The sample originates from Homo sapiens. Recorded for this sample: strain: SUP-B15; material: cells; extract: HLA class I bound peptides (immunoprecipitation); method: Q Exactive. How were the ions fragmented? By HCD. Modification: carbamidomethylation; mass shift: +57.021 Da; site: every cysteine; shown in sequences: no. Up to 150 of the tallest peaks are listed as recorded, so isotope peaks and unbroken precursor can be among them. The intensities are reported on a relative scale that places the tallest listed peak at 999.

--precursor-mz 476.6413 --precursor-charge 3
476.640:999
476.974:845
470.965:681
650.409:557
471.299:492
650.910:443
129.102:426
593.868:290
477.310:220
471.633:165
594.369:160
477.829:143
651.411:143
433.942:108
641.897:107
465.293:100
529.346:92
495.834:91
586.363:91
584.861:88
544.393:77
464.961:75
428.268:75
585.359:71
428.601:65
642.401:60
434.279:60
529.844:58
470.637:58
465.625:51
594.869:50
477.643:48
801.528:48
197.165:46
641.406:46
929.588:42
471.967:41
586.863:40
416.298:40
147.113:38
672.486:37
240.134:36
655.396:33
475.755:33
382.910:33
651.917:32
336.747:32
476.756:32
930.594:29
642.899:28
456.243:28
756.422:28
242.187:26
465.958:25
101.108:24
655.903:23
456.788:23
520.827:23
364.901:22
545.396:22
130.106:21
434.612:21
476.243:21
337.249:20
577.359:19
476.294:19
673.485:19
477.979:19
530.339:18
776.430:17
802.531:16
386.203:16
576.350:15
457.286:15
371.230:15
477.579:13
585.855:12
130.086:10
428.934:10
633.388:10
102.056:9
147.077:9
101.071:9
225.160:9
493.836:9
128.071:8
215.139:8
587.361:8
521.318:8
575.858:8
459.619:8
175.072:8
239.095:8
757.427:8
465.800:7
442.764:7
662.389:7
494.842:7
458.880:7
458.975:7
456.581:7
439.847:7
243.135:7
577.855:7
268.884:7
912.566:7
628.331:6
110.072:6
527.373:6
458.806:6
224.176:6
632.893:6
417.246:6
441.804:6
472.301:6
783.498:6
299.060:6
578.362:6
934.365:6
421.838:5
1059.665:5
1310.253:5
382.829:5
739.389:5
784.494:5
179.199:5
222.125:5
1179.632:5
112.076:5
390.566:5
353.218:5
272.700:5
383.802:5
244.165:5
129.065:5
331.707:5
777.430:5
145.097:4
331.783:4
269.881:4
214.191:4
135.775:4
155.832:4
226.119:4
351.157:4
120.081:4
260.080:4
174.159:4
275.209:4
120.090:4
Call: KLEKQEKKRLK
Estimated confidence: 0.99
Alternatives: none in contention
Modifications: none; Elemental formula: C63H118N20O17; Organism: Homo sapiens; Stretches of unproven order: none
Fragment assignments: 101.071 is imm. Q, 101.108 is a1, 102.056 is imm. E, 129.102 is y1-H2O, 130.086 is y1-NH3, 130.106 is y1-H2O+i, 147.113 is y1, 214.191 is a2, 215.139 is internal LE-CO, 224.176 is b2-H2O, 225.160 is b2-NH3, 242.187 is b2, 243.135 is internal LE, 272.700 is y4^2, 336.747 is y5^2, 337.249 is y5^2+i, 353.218 is b3-H2O, 371.230 is b3, 386.203 is internal EKQ, 416.298 is y3, 433.942 is y10^3, 434.279 is y10^3+i, 434.612 is y10^3+2i, 442.764 is b7^2, 456.788 is y7-NH3^2, 457.286 is y7-NH3^2+i, 465.293 is y7^2, 470.637 is parent-H2O^3, 470.965 is parent-NH3^3, 471.299 is parent-NH3^3+i, 471.633 is parent-NH3^3+2i, 471.967 is parent-NH3^3+3i, 476.640 is parent^3, 476.974 is parent^3+i, 477.310 is parent^3+2i, 477.643 is parent^3+3i, 520.827 is y8-NH3^2, 529.346 is y8^2, 529.844 is y8^2+i, 544.393 is y4, 545.396 is y4+i, 575.858 is b9-H2O^2, 576.350 is b9-NH3^2, 584.861 is b9^2, 585.359 is b9^2+i, 593.868 is y9^2, 594.369 is y9^2+i, 594.869 is y9^2+2i, 632.893 is b10-NH3^2, 641.406 is b10^2, 641.897 is y10-NH3^2, 642.401 is y10-NH3^2+i, 642.899 is y10-NH3^2+2i, 650.409 is y10^2, 650.910 is y10^2+i, 651.411 is y10^2+2i, 651.917 is y10^2+3i, 672.486 is y5, 673.485 is y5+i, 756.422 is b6, 757.427 is b6+i, 801.528 is y6, 802.531 is y6+i, 912.566 is y7-NH3, 929.588 is y7, 930.594 is y7+i